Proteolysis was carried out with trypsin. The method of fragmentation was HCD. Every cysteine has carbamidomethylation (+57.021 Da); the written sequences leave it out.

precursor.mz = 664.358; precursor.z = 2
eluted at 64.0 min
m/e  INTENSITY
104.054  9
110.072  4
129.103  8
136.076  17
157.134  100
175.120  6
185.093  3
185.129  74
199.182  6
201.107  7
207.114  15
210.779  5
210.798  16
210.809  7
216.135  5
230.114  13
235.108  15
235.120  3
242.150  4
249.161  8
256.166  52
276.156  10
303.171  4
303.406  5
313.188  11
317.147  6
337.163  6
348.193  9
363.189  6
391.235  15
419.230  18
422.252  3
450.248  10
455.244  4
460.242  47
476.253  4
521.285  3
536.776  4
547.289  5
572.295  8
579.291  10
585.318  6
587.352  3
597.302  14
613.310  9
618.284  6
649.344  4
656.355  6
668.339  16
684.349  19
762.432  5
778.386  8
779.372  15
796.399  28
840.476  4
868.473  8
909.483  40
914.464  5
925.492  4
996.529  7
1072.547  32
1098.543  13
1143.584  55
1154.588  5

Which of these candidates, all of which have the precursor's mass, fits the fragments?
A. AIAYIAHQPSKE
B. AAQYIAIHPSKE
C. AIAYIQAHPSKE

AIAYIQAHPSKE, candidate C. For the b and y ions, the match counts are 14 for A, 6 for B and 16 for C.

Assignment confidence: very high, 99%
Explained peaks:
y2: 276.156
y3: 363.189
y4: 460.242
y5: 597.302
y6: 668.339
y7: 796.399
y8: 909.483
y8++: 455.244
y9: 1072.547
y9++: 536.776
y10: 1143.584
y10++: 572.295
b2: 185.129
b3: 256.166
b4: 419.230
b8: 868.473
y5-H2O: 579.291
y7-H2O: 778.386
y7-NH3: 779.372
a2: 157.134
a4: 391.235
a8: 840.476
int. PS: 185.093
int. AY-CO: 207.114
int. SK: 216.135
int. AY: 235.108
int. HP: 235.120
int. IQ: 242.150
int. IQA: 313.188
int. QAH: 337.163
int. IAY: 348.193
int. IQAH: 450.248
int. AYIQ: 476.253
Imm-H: 110.072
Imm-Y: 136.076